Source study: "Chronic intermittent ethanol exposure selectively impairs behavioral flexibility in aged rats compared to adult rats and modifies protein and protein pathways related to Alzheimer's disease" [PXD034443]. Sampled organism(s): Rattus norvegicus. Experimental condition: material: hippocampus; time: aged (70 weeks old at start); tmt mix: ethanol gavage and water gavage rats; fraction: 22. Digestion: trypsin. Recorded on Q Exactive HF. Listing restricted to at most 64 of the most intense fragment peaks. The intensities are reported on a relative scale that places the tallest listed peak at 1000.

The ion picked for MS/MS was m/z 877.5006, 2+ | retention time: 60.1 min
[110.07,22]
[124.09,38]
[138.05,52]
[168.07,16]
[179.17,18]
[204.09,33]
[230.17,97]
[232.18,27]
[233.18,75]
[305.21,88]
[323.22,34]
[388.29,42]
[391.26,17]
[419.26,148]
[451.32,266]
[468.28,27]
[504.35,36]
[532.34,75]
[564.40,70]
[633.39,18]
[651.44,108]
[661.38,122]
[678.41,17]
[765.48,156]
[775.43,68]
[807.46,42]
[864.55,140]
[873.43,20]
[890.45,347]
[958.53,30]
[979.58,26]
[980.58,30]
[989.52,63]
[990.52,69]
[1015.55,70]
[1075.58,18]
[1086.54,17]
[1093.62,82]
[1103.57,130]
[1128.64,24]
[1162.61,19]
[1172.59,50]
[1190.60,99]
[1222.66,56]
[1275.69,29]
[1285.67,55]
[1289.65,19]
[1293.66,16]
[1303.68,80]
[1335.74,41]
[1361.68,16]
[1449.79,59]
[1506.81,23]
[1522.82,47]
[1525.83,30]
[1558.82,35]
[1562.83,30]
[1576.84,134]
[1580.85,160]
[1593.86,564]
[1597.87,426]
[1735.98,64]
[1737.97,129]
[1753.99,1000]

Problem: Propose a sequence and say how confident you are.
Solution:
- (tmtpro)-NLENDVNSLK(tmtpro), probability 0.99

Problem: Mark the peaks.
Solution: 305.21 (tag ion), 391.26 (a1), 419.26 (b1), 451.32 (y1), 504.35 (a2), 532.34 (b2), 564.40 (y2), 633.39 (a3), 651.44 (y3), 661.38 (b3), 765.48 (y4), 775.43 (b4), 864.55 (y5), 873.43 (b5-NH3), 890.45 (b5), 979.58 (y6), 980.58 (y6 13C), 989.52 (b6), 990.52 (b6 13C), 1086.54 (b7-NH3), 1093.62 (y7), 1103.57 (b7), 1162.61 (a8), 1172.59 (b8-H2O), 1190.60 (b8), 1222.66 (y8), 1275.69 (a9), 1285.67 (b9-H2O), 1303.68 (b9), 1335.74 (y9), 1753.99 (precursor)

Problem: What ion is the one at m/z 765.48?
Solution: The ion y4 accounts for m/z 765.48: the last 4 residues (NSLK), charge 1+.